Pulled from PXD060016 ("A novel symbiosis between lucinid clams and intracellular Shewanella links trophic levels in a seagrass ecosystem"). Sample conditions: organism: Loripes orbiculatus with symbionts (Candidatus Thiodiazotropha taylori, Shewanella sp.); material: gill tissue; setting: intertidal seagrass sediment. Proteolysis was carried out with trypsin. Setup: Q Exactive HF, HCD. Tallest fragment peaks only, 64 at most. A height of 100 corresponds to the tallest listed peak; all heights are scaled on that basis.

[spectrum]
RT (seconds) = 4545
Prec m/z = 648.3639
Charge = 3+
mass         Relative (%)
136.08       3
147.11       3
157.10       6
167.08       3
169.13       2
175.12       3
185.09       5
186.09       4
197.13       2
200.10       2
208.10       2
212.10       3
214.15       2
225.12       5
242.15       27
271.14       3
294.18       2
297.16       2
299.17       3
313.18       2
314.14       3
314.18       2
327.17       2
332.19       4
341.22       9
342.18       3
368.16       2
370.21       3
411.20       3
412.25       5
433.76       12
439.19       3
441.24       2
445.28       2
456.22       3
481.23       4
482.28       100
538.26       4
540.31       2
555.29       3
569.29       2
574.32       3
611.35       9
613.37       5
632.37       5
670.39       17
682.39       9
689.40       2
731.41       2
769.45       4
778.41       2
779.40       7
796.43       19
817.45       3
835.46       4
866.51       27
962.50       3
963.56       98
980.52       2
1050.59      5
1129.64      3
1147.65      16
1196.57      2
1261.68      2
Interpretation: LQVAAGAANPSPPVGPALGQK - 99%
Modified residues: none; Calculated mass: 1942.0636 Da; Mass error: +3.2 ppm; Explained intensity: 88%; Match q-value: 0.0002; Protein: Large ribosomal subunit protein uL11 (rplK, A0A2T3GWI2); Protein positions: 11-31; Observed mass: 1942.070 Da; Stretches of unproven order: L1-Q2, A5-G6, P16-A17, G19-Q20
Labelled peaks: 147.11 = y1, 157.10 = internal VG, 167.08 = internal PS-H2O, 169.13 = internal PV-CO, 185.09 = internal PS, 186.09 = internal AN, 197.13 = internal PV, 200.10 = internal AAG, 212.10 = internal NP, 214.15 = a2, 225.12 = b2-NH3, 242.15 = b2, 271.14 = internal AAGA, 294.18 = internal PPV, 299.17 = internal QVA, 314.14 = internal GAAN, 314.18 = y3-H2O, 332.19 = y3, 341.22 = b3, 370.21 = internal QVAA, 412.25 = b4, 433.76 = y9++, 445.28 = y4, 482.28 = y10++, 540.31 = b6, 574.32 = y12++, 611.35 = b7, 613.37 = y6, 670.39 = y7, 682.39 = b8, 769.45 = y8, 778.41 = b9-H2O, 779.40 = b9-NH3, 796.43 = b9, 866.51 = y9, 962.50 = b11-H2O, 963.56 = y10, 980.52 = b11, 1050.59 = y11, 1129.64 = y12-H2O, 1147.65 = y12, 1261.68 = y13